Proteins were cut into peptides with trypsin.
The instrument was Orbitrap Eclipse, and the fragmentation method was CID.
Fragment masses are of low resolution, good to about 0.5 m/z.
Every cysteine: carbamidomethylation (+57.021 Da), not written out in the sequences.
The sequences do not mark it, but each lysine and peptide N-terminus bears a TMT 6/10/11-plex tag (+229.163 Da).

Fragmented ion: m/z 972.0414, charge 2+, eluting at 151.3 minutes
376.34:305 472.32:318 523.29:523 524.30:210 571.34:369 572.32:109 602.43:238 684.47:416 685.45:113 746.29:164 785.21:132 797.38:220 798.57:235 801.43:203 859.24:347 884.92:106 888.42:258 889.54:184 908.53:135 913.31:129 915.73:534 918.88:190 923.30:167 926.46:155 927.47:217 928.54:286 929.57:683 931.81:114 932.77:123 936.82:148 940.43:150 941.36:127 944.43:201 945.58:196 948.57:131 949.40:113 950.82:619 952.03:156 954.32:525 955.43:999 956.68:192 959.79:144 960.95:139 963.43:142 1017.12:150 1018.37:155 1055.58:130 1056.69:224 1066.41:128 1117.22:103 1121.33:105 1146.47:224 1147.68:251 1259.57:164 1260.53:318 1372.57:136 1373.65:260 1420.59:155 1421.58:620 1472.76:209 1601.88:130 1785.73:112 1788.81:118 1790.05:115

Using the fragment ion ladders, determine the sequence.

With a charge of 2+, the precursor at m/z 972.0414 amounts to 1942.068 Da as a neutral molecule.

y series (read from the C-terminus; start 19.018, water plus a proton):
y1 376.34: +357.32 = K(+229.16)
y2 523.29: +146.95 = F
y4 801.43: +278.14 = a gap (could be D + Y, or F + M, or M + M(+15.99), in either order)
y5 888.42: +86.99 = S
y7 1146.47: +258.05 = a mass that would fit E + E
y8 1259.57: +113.10 = L/I
y9 1372.57: +113.00 = L/I
Final y -> MH+: 570.51 = a gap, not read here

The b ladder begins at 1.007 (a proton) and is read from the N-terminus:
b2 472.32: +471.31 = a gap (could be E + L/I, or N + Q, after taking off the terminal +229.16, in either order)
b3 571.34: +99.02 = V
b4 684.47: +113.13 = L/I
b5 797.38: +112.91 = L/I
b6 926.46: +129.08 = E
b7 1055.58: +129.12 = E
b? 1420.59: +365.01 = a gap, not read here
Mass difference, last b ion to MH+ minus H2O: 504.47 = a gap (could be F + K(+229.16), or K(+229.16) + M(+15.99), in either order)

That gives <471.31>VLLEES<278.14>FK; these steps do not settle the rest. L is written for L/I.

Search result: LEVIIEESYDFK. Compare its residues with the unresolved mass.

[+229.1629]-LE accounts for the 471.31 gap (calc. 471.290).
YD accounts for the 278.14 gap (calc. 278.090).
The peptide's calculated mass is 1942.070 Da.

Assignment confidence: 0.99
Peaks accounted for:
376.34 → y1
523.29 → y2
801.43 → y4
888.42 → y5
1146.47 → y7
1259.57 → y8
1372.57 → y9
472.32 → b2
571.34 → b3
684.47 → b4
797.38 → b5
926.46 → b6
1055.58 → b7
1420.59 → b10
908.53 → b6-18
524.30 → y2 13C
572.32 → b3 13C
685.45 → b4 13C
889.54 → y5 13C